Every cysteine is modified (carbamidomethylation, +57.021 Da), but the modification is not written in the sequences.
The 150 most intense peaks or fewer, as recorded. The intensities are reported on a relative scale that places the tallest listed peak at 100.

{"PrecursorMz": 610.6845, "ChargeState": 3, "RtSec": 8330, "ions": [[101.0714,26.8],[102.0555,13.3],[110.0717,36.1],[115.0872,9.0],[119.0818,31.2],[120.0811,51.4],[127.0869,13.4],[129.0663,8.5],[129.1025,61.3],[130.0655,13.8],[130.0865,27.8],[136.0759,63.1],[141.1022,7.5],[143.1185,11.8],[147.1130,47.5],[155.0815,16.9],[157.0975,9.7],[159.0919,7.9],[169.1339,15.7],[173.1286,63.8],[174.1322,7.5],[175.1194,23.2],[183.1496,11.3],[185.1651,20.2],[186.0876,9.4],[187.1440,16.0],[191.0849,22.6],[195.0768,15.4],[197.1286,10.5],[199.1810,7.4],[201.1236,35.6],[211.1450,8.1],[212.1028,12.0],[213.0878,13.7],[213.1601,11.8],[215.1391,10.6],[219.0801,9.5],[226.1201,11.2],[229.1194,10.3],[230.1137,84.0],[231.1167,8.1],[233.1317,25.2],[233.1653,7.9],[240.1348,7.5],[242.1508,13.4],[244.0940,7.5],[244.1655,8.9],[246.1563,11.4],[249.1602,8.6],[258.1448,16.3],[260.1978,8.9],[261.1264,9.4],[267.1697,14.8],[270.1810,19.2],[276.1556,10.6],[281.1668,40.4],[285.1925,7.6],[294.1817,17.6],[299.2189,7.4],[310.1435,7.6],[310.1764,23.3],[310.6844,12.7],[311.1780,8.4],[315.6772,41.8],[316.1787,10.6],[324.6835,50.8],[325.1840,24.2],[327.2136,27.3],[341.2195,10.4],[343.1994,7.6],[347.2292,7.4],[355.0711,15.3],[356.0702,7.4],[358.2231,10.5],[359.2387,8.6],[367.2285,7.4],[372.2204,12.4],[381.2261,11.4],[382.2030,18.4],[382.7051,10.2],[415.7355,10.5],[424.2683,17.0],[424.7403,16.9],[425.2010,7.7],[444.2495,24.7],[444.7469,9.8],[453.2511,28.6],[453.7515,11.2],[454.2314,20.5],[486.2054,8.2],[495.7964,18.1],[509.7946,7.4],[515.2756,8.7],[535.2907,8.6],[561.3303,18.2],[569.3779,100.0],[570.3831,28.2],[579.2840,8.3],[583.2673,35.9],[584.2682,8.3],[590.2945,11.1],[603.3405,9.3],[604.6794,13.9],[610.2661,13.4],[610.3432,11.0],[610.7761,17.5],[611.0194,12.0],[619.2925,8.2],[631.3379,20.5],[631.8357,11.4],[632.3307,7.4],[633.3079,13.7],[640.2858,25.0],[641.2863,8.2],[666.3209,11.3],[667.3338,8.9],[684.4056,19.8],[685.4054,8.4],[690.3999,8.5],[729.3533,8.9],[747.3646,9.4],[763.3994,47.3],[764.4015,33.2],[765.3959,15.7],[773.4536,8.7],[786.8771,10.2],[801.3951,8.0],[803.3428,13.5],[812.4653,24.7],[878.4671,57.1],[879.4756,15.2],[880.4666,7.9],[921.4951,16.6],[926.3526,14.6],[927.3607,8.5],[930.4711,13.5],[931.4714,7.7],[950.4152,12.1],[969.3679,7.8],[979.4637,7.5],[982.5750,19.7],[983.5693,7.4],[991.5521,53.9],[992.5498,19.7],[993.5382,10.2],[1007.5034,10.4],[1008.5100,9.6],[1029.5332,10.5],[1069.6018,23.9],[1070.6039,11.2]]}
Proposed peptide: RGIPHSLSGLQDPIIAR (almost certain)
Molecular formula: C80H136N26O23; Monoisotopic mass: 1829.0272 Da; Intensity explained: 31%; From protein: Kinase D-interacting substrate of 220 kDa (KIDINS220, Q9ULH0); Position in protein: 1626-1642; Observed mass: 1829.032 Da; Order not fixed by the main ion series: R1-I3, P13-I14
Annotation: 101.0714 is imm. Q; 110.0717 is imm. H; 175.1194 is y1; 240.1348 is internal LSG-H2O; 246.1563 is y2; 258.1448 is internal LSG; 281.1668 is b5^2; 285.1925 is y5^2; 299.2189 is a3; 315.6772 is b6-H2O^2; 316.1787 is b6-H2O^2 M+1; 324.6835 is b6^2; 325.1840 is b6^2 M+1; 327.2136 is b3; 359.2387 is y3; 372.2204 is b7-H2O^2; 381.2261 is b7^2; 415.7355 is b8-H2O^2; 424.2683 is b4; 424.7403 is b8^2; 444.2495 is b9-H2O^2; 444.7469 is b9-H2O^2 M+1; 453.2511 is b9^2; 453.7515 is b9^2 M+1; 454.2314 is internal LQDP; 509.7946 is b10^2; 561.3303 is b5; 569.3779 is y5; 570.3831 is y5 M+1; 604.6794 is precursor-H2O^3; 631.3379 is b12^2; 631.8357 is b12^2 M+1; 684.4056 is y6; 685.4054 is y6 M+1; 812.4653 is y7; 982.5750 is y9; 1069.6018 is y10; 1070.6039 is y10 M+1
Looks chimeric with: TQIGMTESLLK [z=2] - 147.1130 is y1; 230.1137 is b2; 260.1978 is y2; 343.1994 is b3; 690.3999 is y6; 878.4671 is y8; 991.5521 is y9

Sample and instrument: Taxonomy: Homo sapiens. Sample details: material: cell line; strain: OVISE. The peptides come from proteins digested with trypsin. Fragmentation = HCD.